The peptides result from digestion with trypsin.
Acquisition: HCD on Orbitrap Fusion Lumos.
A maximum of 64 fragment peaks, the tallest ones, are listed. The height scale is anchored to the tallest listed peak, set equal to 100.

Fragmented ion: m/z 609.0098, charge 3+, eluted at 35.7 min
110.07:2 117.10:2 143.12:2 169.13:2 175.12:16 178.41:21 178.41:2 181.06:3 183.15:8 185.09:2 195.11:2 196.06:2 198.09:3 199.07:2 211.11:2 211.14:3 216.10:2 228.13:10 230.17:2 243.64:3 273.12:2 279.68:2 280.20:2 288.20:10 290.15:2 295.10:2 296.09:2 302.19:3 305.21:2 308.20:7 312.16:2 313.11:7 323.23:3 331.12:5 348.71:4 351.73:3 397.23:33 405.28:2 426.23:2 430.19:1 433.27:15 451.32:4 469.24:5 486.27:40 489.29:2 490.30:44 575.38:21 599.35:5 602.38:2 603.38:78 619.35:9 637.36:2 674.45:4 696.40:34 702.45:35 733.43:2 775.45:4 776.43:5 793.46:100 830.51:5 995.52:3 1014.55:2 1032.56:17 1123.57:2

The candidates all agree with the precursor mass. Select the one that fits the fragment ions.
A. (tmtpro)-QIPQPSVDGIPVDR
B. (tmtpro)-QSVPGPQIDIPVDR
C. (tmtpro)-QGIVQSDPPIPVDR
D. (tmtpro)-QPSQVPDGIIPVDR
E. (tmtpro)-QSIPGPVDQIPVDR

Chosen: C ((tmtpro)-QGIVQSDPPIPVDR).

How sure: 99%
Marked peaks: y1 at 175.12, internal PI-CO at 183.15, y3²⁺ at 195.11, internal QS-H2O at 198.09, internal PI at 211.14, internal QS at 216.10, internal VQ at 228.13, y4²⁺ at 243.64, y2-NH3 at 273.12, y2 at 290.15, tag ion at 305.21, internal PPI at 308.20, internal PVD at 312.16, internal QSD-H2O at 313.11, internal QSD at 331.12, y6²⁺ at 348.71, y7²⁺ at 397.23, a1 at 405.28, internal VQSD at 430.19, b1 at 433.27, y4-NH3 at 469.24, y4 at 486.27, b2 at 490.30, a3 at 575.38, y5 at 599.35, b3 at 603.38, internal PPIPVD at 619.35, a4 at 674.45, y6 at 696.40, b4 at 702.45, y7-H2O at 775.45, y7-NH3 at 776.43, y7 at 793.46, b5 at 830.51, y9 at 995.52, b7-H2O at 1014.55, b7 at 1032.56, y10 at 1123.57